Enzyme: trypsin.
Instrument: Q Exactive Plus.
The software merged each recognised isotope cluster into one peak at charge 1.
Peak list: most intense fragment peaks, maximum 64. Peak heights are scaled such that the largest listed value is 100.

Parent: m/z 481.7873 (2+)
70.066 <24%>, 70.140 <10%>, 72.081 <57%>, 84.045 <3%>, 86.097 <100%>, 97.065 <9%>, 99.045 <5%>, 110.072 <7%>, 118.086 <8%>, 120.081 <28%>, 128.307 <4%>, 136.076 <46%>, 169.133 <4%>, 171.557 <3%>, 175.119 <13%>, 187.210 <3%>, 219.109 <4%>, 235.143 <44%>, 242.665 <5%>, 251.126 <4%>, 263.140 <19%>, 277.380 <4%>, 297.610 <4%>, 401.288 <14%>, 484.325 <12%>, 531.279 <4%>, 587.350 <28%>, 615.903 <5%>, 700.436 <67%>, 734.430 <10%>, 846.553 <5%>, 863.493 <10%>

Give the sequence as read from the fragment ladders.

The precursor, m/z 481.7873 with charge state 2+, has neutral mass 961.560 Da.

y ladder (C-terminus first), start = water + proton (19.018):
y1 175.119: +156.101 = R
y3 401.288: +226.169 = maybe L/I + L/I
y ion 587.350: +186.062 = possibly W, or A + D, or E + G (order not shown)
y ion 700.436: +113.086 = L/I
y ion 863.493: +163.057 = Y
Delta mass, final y ion to intact peptide (MH+): 99.07 = V

Sequence with mass gaps: VYL[186.062][226.169]R. Mass does not tell L from I, so L stands for either.

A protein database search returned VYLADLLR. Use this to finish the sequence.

AD weighs 186.064, for the gap of 186.062.
LL weighs 226.168, for the gap of 226.169.
Peptide mass: 961.560 Da (calculated).

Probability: 99%
What each peak is:
Imm-V 72.081
Imm-L/I 86.097
Imm-Y 136.076
y1 175.119
a2 235.143
b2 263.140
y3 401.288
y5 587.350
y6 700.436
y7 863.493